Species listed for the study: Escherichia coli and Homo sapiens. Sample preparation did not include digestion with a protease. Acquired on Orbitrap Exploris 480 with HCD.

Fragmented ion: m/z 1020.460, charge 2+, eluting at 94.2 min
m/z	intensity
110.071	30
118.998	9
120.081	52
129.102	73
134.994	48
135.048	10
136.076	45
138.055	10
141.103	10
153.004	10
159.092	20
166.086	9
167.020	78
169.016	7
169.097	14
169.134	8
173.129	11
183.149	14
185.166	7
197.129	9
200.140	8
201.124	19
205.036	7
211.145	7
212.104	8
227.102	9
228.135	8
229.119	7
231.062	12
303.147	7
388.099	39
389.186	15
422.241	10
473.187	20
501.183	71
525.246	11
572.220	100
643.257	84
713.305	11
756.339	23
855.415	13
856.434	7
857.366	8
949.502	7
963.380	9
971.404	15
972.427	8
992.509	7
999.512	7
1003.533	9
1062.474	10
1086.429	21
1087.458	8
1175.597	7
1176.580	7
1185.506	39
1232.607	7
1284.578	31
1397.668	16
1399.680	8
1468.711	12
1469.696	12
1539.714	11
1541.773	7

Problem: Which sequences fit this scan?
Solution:
#1 [Acetyl]-DDDIAALVVDNGSGMCKAGF (prob. 0.99)

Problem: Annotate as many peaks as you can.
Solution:
mz,ion
120.081,F immonium
166.086,y1
200.140,internal-KA
201.124,internal-DI-CO
229.119,internal-DI
231.062,internal-DD
303.147,internal-CKA
388.099,b3
422.241,y4
473.187,a4
501.183,b4
525.246,y5
572.220,b5
643.257,b6
713.305,y7
756.339,b7
855.415,b8
857.366,y9
971.404,y10
1086.429,y11
1185.506,y12
1284.578,y13
1397.668,y14
1468.711,y15
1539.714,y16

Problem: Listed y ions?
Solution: y1, y4, y5, y7, y9, y10, y11, y12, y13, y14, y15 and y16.

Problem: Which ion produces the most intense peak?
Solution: m/z 572.220 is labelled b5, which refers to the first 5 residues (DDDIA), charge 1+.